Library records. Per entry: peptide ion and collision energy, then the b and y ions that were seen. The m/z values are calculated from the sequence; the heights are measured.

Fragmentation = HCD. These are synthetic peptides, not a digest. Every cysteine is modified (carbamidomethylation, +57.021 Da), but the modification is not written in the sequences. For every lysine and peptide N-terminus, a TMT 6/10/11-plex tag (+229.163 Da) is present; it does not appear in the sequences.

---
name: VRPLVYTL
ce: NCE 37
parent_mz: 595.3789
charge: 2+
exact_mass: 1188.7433
masses: [132.10,233.15,348.24,396.21,397.78,479.31,485.34,529.83,582.39,695.48,705.42,794.54,957.61,1058.66]
heights: [140,719,599,50,999,949,100,400,20,350,20,529,180,20]
assignment: ["y_1+","y_2+","b_4++","y_3+","b_5++","b_6++","b_2+","b_7++","b_3+","b_4+","y_6+","b_5+","b_6+","b_7+"]

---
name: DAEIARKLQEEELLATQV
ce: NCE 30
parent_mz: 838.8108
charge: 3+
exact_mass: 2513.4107
masses: [118.09,246.14,345.20,347.19,416.23,418.23,443.25,545.28,621.88,658.36,678.42,806.97,871.50,936.02,985.58,992.56,1049.10,1050.10,1084.62,1085.62,1135.14,1199.17]
heights: [61,306,204,245,41,41,20,102,41,41,61,163,224,999,41,754,571,551,428,448,122,20]
assignment: ["y_1+","y_2+","b_1+","y_3+","b_2+","y_4+","b_6++","b_3+","b_7++","b_4+","b_8++","b_10++","b_11++","b_12++","y_15++","b_13++","b_14++","y_16++","b_15++","y_17++","b_16++","b_17++"]

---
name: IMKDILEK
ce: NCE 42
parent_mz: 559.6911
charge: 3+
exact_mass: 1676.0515
masses: [253.16,343.25,376.28,416.28,473.79,474.29,505.32,530.34,586.88,602.39,618.40,651.40,667.91,731.49,846.51,946.58]
heights: [30,220,500,180,999,440,220,180,90,80,220,110,160,230,130,90]
assignment: ["y_2++","b_1+","y_1+","b_3++","b_4++","b_2+","y_2+","b_5++","b_6++","y_6++","y_3+","b_7++","y_7++","y_4+","y_5+","b_4+"]

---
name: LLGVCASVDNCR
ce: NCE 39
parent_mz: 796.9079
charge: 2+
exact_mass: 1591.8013
masses: [175.12,335.15,343.25,449.19,456.34,513.36,564.22,612.43,772.46,843.50,930.53,981.39,1137.48,1144.62,1250.56]
heights: [290,80,649,999,220,260,100,340,170,120,200,120,370,260,220]
assignment: ["y_1+","y_2+","b_1+","y_3+","b_2+","b_3+","y_4+","b_4+","b_5+","b_6+","b_7+","y_8+","y_10+","b_9+","y_11+"]

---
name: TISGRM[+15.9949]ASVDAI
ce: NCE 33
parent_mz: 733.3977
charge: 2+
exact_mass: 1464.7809
masses: [132.10,203.14,318.17,331.22,444.30,446.25,481.77,525.28,531.33,574.82,632.33,667.85,744.46,1022.49,1135.58]
heights: [26,52,26,143,65,26,26,52,39,65,999,195,26,26,26]
assignment: ["y_1+","y_2+","y_3+","b_1+","b_2+","b_6++","b_7++","b_8++","b_3+","b_9++","b_10++","b_11++","b_5+","y_10+","y_11+"]

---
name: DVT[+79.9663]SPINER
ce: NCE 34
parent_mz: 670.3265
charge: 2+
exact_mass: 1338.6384
masses: [175.12,304.16,345.20,418.20,444.27,531.29,625.28,628.34,712.31,715.37,922.45,1036.49,1165.53]
heights: [999,150,889,100,320,30,30,549,40,729,30,20,30]
assignment: ["y_1+","y_2+","b_1+","y_3+","b_2+","y_4+","b_3+","y_5+","b_4+","y_6+","b_6+","b_7+","b_8+"]

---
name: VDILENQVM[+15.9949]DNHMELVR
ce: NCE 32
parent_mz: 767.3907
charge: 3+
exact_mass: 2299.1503
masses: [175.12,274.19,329.24,387.27,392.71,444.27,449.73,507.25,516.31,557.35,580.76,630.30,647.35,670.43,694.33,751.35,784.41,799.48,815.87,827.41,892.93,898.46,913.52,928.95,957.45,1013.48,1013.99,1041.58,1063.53,1140.65,1160.52,1259.59,1402.71]
heights: [370,100,100,180,100,360,100,50,200,729,190,110,200,999,30,50,120,889,10,40,30,110,370,20,60,140,40,370,30,110,310,100,10]
assignment: ["y_1+","y_2+","b_1+","y_3+","y_6++","b_2+","y_7++","y_8++","y_4+","b_3+","y_9++","y_10++","y_5+","b_4+","y_11++","y_12++","y_6+","b_5+","y_13++","b_12++","b_13++","y_7+","b_6+","y_15++","b_14++","y_8+","b_15++","b_7+","b_16++","b_8+","y_9+","y_10+","b_10+"]

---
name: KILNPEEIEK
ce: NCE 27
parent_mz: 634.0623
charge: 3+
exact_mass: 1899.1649
masses: [294.22,309.70,350.76,376.28,407.30,464.32,487.27,505.32,512.85,544.30,577.37,587.43,618.40,641.89,698.43,700.51,747.45,762.96,813.60,876.49,927.64,973.54,1087.58]
heights: [60,30,160,250,529,999,529,400,80,80,689,30,330,749,310,30,250,140,50,50,160,250,100]
assignment: ["b_1++","y_3++","b_2++","y_1+","b_3++","b_4++","y_6++","y_2+","b_5++","y_7++","b_6++","b_1+","y_3+","b_7++","b_8++","b_2+","y_4+","b_9++","b_3+","y_5+","b_4+","y_6+","y_7+"]

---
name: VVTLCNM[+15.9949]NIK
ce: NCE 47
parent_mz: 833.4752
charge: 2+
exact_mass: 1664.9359
masses: [329.24,376.28,428.31,489.36,529.35,603.40,642.44,802.47,916.51]
heights: [999,340,549,120,440,70,130,60,50]
assignment: ["b_1+","y_1+","b_2+","y_2+","b_3+","y_3+","b_4+","b_5+","b_6+"]

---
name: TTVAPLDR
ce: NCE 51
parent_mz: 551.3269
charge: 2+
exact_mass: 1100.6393
masses: [175.12,290.15,331.22,403.23,432.27,500.28,531.33,571.32,602.37,670.39,771.44]
heights: [999,70,240,20,559,130,470,60,320,30,20]
assignment: ["y_1+","y_2+","b_1+","y_3+","b_2+","y_4+","b_3+","y_5+","b_4+","y_6+","y_7+"]

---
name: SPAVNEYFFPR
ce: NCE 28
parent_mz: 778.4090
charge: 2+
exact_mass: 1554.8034
masses: [175.12,272.17,317.20,419.24,485.29,566.31,584.36,620.31,698.40,729.37,827.45,972.46,990.51,1071.53,1137.58,1142.56,1239.62,1284.65]
heights: [50,130,999,50,70,30,100,130,50,250,240,70,70,30,80,20,350,70]
assignment: ["y_1+","y_2+","b_1+","y_3+","b_3+","y_4+","b_4+","y_10++","b_5+","y_5+","b_6+","y_7+","b_7+","y_8+","b_8+","y_9+","y_10+","b_9+"]

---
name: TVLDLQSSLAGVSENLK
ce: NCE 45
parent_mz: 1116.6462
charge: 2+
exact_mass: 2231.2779
masses: [331.22,376.28,430.29,489.36,543.37,603.40,658.40,732.45,771.48,819.48,899.54,975.57,986.57,1046.60,1073.60,1159.69,1186.69]
heights: [769,360,509,130,210,100,999,30,140,80,100,40,50,50,30,10,20]
assignment: ["b_1+","y_1+","b_2+","y_2+","b_3+","y_3+","b_4+","y_4+","b_5+","y_5+","b_6+","y_7+","b_7+","y_8+","b_8+","y_9+","b_9+"]